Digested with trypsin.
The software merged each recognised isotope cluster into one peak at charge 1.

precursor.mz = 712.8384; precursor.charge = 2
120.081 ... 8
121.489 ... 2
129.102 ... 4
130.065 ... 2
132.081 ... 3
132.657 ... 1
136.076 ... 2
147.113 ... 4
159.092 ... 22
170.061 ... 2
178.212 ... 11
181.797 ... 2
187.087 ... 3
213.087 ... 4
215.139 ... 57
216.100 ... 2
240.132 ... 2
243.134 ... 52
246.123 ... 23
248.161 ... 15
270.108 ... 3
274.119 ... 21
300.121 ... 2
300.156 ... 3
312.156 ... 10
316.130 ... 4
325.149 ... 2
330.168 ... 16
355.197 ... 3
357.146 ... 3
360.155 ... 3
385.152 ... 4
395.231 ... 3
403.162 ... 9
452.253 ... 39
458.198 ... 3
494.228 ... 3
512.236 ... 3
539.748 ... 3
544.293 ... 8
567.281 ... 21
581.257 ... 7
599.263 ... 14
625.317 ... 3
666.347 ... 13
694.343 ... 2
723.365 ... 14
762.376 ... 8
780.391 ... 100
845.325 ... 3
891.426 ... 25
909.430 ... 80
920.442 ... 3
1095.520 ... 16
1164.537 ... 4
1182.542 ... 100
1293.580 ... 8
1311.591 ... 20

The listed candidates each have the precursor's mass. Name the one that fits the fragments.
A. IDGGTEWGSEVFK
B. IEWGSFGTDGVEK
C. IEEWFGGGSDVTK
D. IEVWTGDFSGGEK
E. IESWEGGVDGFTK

Option E: IESWEGGVDGFTK. Series b and y, matched ions: 3 for A, 4 for B, 5 for C, 4 for D and 14 for E.

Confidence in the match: 99%
Fragment matches: 120.081: imm(F); 129.102: y1-18; 147.113: y1; 159.092: imm(W); 215.139: a2; 243.134: b2; 246.123: int(SW-28); 248.161: y2; 274.119: int(SW); 312.156: b3-18; 316.130: int(WE); 330.168: b3; 385.152: int(ESW-18); 395.231: y3; 403.162: int(ESW); 452.253: y4; 539.748: y10-17^2; 567.281: y5; 666.347: y6; 723.365: y7; 762.376: y8-18; 780.391: y8; 891.426: y9-18; 909.430: y9; 1095.520: y10; 1164.537: y11-18; 1182.542: y11; 1293.580: y12-18; 1311.591: y12